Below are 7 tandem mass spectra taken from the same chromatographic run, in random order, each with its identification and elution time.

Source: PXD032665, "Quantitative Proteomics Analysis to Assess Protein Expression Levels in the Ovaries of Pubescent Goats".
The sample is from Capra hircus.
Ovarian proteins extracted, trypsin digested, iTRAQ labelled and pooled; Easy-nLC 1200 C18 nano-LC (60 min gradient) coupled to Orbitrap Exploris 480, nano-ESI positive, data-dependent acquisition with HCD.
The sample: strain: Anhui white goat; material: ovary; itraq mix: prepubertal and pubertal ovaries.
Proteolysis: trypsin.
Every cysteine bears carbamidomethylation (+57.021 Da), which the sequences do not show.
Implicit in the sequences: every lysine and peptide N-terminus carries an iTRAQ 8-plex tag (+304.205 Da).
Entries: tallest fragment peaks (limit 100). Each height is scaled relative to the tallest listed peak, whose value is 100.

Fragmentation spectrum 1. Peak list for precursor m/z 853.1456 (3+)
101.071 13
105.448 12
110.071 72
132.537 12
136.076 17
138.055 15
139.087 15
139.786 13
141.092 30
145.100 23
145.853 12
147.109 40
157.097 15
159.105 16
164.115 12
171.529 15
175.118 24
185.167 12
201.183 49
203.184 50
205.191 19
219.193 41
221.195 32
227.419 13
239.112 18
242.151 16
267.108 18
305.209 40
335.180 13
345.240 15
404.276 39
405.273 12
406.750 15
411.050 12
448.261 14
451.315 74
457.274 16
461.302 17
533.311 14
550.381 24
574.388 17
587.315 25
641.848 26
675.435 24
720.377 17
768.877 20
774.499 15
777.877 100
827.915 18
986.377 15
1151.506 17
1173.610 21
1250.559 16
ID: VGLTHTMEHEDVIQIVK
Confidence: 0.99
Lower-ranked matches: n/a
What each peak is:
- immonium Q, 101.071
- immonium H, 110.071
- int TH, 239.112
- int IQ, 242.151
- int EH, 267.108
- b1+, 404.276
- b5++, 406.750
- b6-H2O++, 448.261
- y1+, 451.315
- b6++, 457.274
- b2+, 461.302
- y2+, 550.381
- b3+, 574.388
- b8++, 587.315
- b4+, 675.435
- b10++, 720.377
- b11-H2O++, 768.877
- y4-NH3+, 774.499
- b11++, 777.877
- b8+, 1173.610
Recorded at 42.9 min

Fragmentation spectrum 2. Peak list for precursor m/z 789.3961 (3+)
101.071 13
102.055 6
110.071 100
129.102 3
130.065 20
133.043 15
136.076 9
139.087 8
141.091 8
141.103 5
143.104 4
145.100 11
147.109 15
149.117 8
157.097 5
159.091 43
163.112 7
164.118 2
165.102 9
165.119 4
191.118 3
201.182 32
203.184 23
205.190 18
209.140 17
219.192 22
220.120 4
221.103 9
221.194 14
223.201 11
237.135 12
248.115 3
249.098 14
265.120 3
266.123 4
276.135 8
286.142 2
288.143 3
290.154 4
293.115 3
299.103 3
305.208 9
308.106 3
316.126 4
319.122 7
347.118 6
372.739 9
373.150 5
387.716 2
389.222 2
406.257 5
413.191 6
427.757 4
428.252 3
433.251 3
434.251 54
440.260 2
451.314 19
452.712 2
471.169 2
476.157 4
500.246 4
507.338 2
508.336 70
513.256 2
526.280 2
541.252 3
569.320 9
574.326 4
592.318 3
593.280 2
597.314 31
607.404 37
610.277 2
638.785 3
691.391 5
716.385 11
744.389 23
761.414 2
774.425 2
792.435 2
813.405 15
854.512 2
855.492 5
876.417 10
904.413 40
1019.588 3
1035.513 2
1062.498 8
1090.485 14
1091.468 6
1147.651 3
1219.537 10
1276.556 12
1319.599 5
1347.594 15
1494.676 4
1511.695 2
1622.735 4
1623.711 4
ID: EYFCWEGAFQHVGK
Confidence: 0.99
Lower-ranked matches: n/a
What each peak is:
- immonium Q, 101.071
- immonium E, 102.055
- immonium H, 110.071
- int VG-CO, 129.102
- immonium C(cam), 133.043
- immonium Y, 136.076
- int VG, 157.097
- immonium W, 159.091
- int HV-CO, 209.140
- int HV, 237.135
- int QH, 266.123
- int FQ, 276.135
- tag ion, 305.208
- int FC, 308.106
- int WE, 316.126
- y4++, 372.739
- int WEG, 373.150
- a1+, 406.257
- int FQH, 413.191
- y5-NH3++, 428.252
- b1+, 434.251
- y1+, 451.314
- int YFC, 471.169
- int CWE, 476.157
- y2+, 508.336
- a2+, 569.320
- y8++, 574.326
- b2+, 597.314
- y3+, 607.404
- a3+, 716.385
- b3+, 744.389
- y5-NH3+, 855.492
- y12-H2O++, 876.417
- b4+, 904.413
- y6+, 1019.588
- a5+, 1062.498
- b5+, 1090.485
- y8+, 1147.651
- b6+, 1219.537
- b7+, 1276.556
- a8+, 1319.599
- b8+, 1347.594
- b9+, 1494.676
- b10+, 1622.735
Recorded at 48.0 min

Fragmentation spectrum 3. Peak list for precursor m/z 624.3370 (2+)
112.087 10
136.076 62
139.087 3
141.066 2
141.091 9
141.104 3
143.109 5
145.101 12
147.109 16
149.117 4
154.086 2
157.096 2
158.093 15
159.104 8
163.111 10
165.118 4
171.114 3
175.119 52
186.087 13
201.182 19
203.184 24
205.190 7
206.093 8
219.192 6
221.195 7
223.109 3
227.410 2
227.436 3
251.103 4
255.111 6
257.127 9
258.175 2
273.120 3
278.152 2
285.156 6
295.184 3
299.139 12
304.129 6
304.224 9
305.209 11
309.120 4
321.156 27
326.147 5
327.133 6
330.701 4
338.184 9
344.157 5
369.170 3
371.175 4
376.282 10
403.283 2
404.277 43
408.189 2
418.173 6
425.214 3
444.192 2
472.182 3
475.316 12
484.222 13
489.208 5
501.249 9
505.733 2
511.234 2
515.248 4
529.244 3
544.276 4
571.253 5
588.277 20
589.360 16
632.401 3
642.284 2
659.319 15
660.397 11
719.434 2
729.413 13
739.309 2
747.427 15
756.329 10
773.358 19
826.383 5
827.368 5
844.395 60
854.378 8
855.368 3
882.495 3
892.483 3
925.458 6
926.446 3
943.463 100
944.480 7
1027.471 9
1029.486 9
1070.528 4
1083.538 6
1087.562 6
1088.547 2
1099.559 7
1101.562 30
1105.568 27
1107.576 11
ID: VANASYYR
Confidence: 0.99
Lower-ranked matches: n/a
What each peak is:
- immonium R-NH3, 112.087
- immonium Y, 136.076
- y1-NH3+, 158.093
- y1+, 175.119
- int AN, 186.087
- int SY-CO, 223.109
- int SY, 251.103
- int NAS-H2O, 255.111
- int ANA, 257.127
- int NAS, 273.120
- int YY-CO, 299.139
- y2-NH3+, 321.156
- int YY, 327.133
- y2+, 338.184
- int ANAS, 344.157
- a1+, 376.282
- b1+, 404.277
- b2+, 475.316
- y3-NH3+, 484.222
- y3+, 501.249
- y4-NH3+, 571.253
- y4+, 588.277
- b3+, 589.360
- a4+, 632.401
- y5-NH3+, 642.284
- y5+, 659.319
- b4+, 660.397
- a5+, 719.434
- b5-H2O+, 729.413
- b5+, 747.427
- y6-NH3+, 756.329
- y6+, 773.358
- y7-H2O+, 826.383
- y7-NH3+, 827.368
- y7+, 844.395
- b6-H2O+, 892.483
Recorded at 28.3 min

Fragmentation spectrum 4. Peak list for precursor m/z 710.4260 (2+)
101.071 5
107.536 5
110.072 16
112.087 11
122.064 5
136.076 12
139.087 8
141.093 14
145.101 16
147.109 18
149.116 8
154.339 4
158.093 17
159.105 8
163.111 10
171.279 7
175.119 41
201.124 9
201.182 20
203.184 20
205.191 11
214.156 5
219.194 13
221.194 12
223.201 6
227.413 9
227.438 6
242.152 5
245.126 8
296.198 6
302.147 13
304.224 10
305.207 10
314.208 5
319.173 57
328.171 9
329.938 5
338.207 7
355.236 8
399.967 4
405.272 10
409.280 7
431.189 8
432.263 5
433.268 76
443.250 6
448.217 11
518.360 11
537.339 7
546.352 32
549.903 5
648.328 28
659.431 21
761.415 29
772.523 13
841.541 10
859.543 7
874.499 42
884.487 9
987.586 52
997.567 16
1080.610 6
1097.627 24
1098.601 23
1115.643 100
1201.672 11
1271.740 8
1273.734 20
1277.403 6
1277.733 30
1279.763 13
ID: QLLLSLEGSR
Confidence: 0.99
Lower-ranked matches: n/a
What each peak is:
- immonium Q, 101.071
- immonium R-NH3, 112.087
- y1-NH3+, 158.093
- y1+, 175.119
- int LS, 201.124
- y2-NH3+, 245.126
- int LLS-H2O, 296.198
- y3-NH3+, 302.147
- int LLS, 314.208
- y3+, 319.173
- a1+, 405.272
- y4-NH3+, 431.189
- b1+, 433.268
- int LSLE, 443.250
- y4+, 448.217
- a2+, 518.360
- b2+, 546.352
- y6+, 648.328
- b3+, 659.431
- y7+, 761.415
- b4+, 772.523
- b5-H2O+, 841.541
- b5+, 859.543
- y8+, 874.499
- y9+, 987.586
Recorded at 47.9 min

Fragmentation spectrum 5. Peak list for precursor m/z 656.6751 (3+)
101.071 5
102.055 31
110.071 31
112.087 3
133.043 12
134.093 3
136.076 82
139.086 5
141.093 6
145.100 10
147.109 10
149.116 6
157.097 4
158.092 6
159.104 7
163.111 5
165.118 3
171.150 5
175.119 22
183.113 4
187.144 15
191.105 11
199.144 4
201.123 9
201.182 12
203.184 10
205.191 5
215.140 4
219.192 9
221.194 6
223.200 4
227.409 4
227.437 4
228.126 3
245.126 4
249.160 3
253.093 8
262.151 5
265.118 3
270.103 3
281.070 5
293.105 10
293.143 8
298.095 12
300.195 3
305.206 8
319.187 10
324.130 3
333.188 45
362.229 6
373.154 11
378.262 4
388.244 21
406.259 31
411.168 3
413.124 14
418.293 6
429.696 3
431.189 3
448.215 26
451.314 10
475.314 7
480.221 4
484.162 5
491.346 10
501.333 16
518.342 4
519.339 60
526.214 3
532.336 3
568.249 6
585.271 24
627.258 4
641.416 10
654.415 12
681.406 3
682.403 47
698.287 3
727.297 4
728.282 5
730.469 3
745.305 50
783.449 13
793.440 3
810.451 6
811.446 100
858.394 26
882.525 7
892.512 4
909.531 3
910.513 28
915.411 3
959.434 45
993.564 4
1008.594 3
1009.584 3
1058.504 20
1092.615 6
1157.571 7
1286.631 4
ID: TLYEVVTICHDASR
Confidence: 0.99
Lower-ranked matches: n/a
What each peak is:
- immonium E, 102.055
- immonium H, 110.071
- immonium R-NH3, 112.087
- immonium C(cam), 133.043
- immonium Y, 136.076
- y1-NH3+, 158.092
- int VV-CO, 171.150
- y1+, 175.119
- int VT-H2O, 183.113
- int TI-CO, 187.144
- int VV, 199.144
- int VT, 201.123
- int TI, 215.140
- y2-NH3+, 245.126
- int HD, 253.093
- y2+, 262.151
- int CH-CO, 270.103
- y5++, 293.143
- int CH, 298.095
- int HDA, 324.130
- y3+, 333.188
- y6++, 373.154
- a1+, 378.262
- b1+, 406.259
- int CHD, 413.124
- y7++, 429.696
- y4-NH3+, 431.189
- y4+, 448.215
- y8++, 480.221
- int CHDA, 484.162
- a2+, 491.346
- b2-H2O+, 501.333
- b2+, 519.339
- y5-NH3+, 568.249
- y5+, 585.271
- a3+, 654.415
- b3+, 682.403
- y6-H2O+, 727.297
- y6-NH3+, 728.282
- y6+, 745.305
- a4+, 783.449
- b4-H2O+, 793.440
- b4+, 811.446
- y7+, 858.394
- a5+, 882.525
- b5-H2O+, 892.512
- b5+, 910.513
- y8+, 959.434
- b6+, 1009.584
- y9+, 1058.504
- b7-H2O+, 1092.615
- y10+, 1157.571
- y11+, 1286.631
Recorded at 44.0 min

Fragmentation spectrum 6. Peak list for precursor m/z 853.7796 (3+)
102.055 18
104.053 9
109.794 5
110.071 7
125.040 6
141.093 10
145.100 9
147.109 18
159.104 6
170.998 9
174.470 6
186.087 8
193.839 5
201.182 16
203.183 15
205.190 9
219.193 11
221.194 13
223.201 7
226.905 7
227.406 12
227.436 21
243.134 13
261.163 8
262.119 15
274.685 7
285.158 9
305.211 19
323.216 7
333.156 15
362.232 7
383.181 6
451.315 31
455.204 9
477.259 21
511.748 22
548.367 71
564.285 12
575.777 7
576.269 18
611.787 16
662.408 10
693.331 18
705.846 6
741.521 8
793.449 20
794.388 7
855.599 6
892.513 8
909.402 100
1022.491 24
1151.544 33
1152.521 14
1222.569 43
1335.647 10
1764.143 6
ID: GDSETDLEALFNAVMNPK
Confidence: 0.99
Lower-ranked matches: n/a
What each peak is:
- immonium E, 102.055
- immonium M, 104.053
- int NA, 186.087
- int LE, 243.134
- int FN, 262.119
- y2++, 274.685
- tag ion, 305.211
- int FNA, 333.156
- b1+, 362.232
- y1+, 451.315
- b2+, 477.259
- y2+, 548.367
- b3+, 564.285
- y3+, 662.408
- b4+, 693.331
- y4+, 793.449
- b5+, 794.388
- y5+, 892.513
- b6+, 909.402
- b7+, 1022.491
- b8+, 1151.544
- b9+, 1222.569
- b10+, 1335.647
Recorded at 59.3 min

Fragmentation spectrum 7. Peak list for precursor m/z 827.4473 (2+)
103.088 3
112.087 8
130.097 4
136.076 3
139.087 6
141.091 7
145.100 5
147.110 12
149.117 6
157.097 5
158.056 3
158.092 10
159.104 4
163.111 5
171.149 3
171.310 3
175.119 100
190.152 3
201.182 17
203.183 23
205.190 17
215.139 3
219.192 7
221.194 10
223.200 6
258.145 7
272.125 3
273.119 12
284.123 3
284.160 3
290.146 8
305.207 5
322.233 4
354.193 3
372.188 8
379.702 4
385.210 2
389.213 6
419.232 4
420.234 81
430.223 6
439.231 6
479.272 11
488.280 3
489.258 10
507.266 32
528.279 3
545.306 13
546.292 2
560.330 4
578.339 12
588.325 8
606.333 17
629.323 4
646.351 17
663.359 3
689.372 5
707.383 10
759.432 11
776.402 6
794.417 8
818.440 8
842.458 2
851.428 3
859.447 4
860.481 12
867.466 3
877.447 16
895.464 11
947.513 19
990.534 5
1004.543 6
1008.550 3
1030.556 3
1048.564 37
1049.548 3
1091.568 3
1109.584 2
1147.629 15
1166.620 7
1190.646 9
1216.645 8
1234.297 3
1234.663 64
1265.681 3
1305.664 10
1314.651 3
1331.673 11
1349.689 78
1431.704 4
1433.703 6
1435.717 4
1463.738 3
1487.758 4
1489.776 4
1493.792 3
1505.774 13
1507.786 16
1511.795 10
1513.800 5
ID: DSVTSTITGVVDR
Confidence: 0.99
Lower-ranked matches: n/a
What each peak is:
- immonium R-NH3, 112.087
- int GV, 157.097
- y1-NH3+, 158.092
- y1+, 175.119
- int TI, 215.139
- int TGV, 258.145
- y2-NH3+, 273.119
- y2+, 290.146
- y3-NH3+, 372.188
- y3+, 389.213
- b1+, 420.234
- a2+, 479.272
- y4+, 488.280
- b2-H2O+, 489.258
- b2+, 507.266
- y5-NH3+, 528.279
- y5+, 545.306
- a3+, 578.339
- b3-H2O+, 588.325
- b3+, 606.333
- y6-NH3+, 629.323
- y6+, 646.351
- b4-H2O+, 689.372
- b4+, 707.383
- y7+, 759.432
- b5-H2O+, 776.402
- b5+, 794.417
- parent-H2O++, 818.440
- y8-H2O+, 842.458
- y8+, 860.481
- a6+, 867.466
- b6-H2O+, 877.447
- b6+, 895.464
- y9+, 947.513
- b7-H2O+, 990.534
- b7+, 1008.550
- y10-H2O+, 1030.556
- y10+, 1048.564
- b8-H2O+, 1091.568
- b8+, 1109.584
- y11+, 1147.629
- b9+, 1166.620
- y12-H2O+, 1216.645
- y12+, 1234.663
- b10+, 1265.681
Recorded at 42.4 min